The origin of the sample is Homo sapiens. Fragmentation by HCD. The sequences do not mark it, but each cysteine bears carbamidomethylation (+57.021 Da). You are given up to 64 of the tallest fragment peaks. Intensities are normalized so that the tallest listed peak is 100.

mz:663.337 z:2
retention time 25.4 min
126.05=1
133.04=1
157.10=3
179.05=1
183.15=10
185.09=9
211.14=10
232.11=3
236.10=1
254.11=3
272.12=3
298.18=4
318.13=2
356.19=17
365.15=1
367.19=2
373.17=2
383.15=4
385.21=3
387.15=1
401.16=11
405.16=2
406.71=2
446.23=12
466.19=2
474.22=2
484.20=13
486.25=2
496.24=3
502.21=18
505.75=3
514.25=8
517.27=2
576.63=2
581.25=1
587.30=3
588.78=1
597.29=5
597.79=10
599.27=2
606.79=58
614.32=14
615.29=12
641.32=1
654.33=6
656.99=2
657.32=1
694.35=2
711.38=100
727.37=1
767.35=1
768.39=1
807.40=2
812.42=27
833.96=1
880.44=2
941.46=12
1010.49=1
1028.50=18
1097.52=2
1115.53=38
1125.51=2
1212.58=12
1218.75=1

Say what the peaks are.
446.23 (y4), 517.27 (y5 +A), 614.32 (y6 +P), 711.38 (y7 +P), 356.19 (y7^2+), 812.42 (y8 +T), 406.71 (y8^2+), 941.46 (y9 +E), 1028.50 (y10 +S), 1115.53 (y11 +S), 1212.58 (y12 +P), 606.79 (y12^2+), 211.14 (b2 +IP), 298.18 (b3 +S), 385.21 (b4 +S), 514.25 (b5 +E), 615.29 (b6 +T), 880.44 (b9 +PPA), 1010.49 (y10-18), 505.75 (y10-18^2+), 1097.52 (y11-18), 597.79 (y12-18^2+), 367.19 (b4-18), 496.24 (b5-18), 597.29 (b6-18), 183.15 (a2), 486.25 (a5), 587.30 (a6), 654.33 (prec-18^2+), 157.10 (int(PS-28)), 185.09 (int(PS)), 254.11 (int(PSS-18)), 272.12 (int(PSS)), 318.13 (int(SET)), 401.16 (int(PSSE)), 405.16 (int(SSET)), 502.21 (int(PSSET))

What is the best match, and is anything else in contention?
IPSSETPPAPSSR [near certain, 99%]

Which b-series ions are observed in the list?
b2, b3, b4, b5, b6 and b9.

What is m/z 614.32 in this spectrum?
m/z 614.32: y6, the last 6 residues (PAPSSR), charge 1+.

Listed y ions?
y4, y5, y6, y7, y8, y9, y10, y11 and y12.

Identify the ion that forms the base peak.
m/z 711.38 is assigned as y7, that is, the last 7 residues (PPAPSSR), charge 1+.